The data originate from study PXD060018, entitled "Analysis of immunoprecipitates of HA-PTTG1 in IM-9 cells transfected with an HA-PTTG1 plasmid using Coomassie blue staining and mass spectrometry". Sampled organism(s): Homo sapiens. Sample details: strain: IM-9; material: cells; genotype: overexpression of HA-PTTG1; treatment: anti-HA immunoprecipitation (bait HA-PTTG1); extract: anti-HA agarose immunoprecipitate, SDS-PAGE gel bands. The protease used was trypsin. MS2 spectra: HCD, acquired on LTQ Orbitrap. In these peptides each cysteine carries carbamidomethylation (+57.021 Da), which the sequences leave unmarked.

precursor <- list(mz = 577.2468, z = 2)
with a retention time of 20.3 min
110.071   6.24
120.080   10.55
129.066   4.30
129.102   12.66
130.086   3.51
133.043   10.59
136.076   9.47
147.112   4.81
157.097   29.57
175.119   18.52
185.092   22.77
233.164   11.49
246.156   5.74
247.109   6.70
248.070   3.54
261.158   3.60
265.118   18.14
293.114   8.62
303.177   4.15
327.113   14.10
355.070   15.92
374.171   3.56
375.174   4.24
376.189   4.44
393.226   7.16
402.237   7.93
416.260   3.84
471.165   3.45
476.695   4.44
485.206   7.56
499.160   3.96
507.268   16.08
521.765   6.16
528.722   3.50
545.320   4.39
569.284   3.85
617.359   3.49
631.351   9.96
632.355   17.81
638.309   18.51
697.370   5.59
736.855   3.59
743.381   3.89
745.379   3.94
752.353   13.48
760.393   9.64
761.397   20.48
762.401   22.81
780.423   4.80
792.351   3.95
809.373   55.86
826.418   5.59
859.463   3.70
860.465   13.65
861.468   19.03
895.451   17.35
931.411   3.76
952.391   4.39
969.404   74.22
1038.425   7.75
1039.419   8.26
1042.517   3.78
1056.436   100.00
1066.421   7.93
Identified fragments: 175.119 -> y1; 246.156 -> y2; 393.226 -> y3; 507.268 -> y4; 638.309 -> y5; 752.353 -> y6; 809.373 -> y7; 969.404 -> y8; 485.206 -> y8^2; 1056.436 -> y9; 528.722 -> y9^2; 185.092 -> b2; 792.351 -> y7-17; 476.695 -> y8-17^2; 1038.425 -> y9-18; 1039.419 -> y9-17; 327.113 -> b3-18; 499.160 -> b5-17; 157.097 -> a2; 248.070 -> int. SC; 120.080 -> immonium F; 133.043 -> immonium C(cam)
Rank 1: PSCGNMNFAR
How sure: 0.99
Modifications: only the fixed ones
Intensity explained: 57%
Backbone bonds with an ion: 9 of 9
Protein's organism: Homo sapiens
Observed mass: 1152.479 Da
Order not fixed by the main ion series: none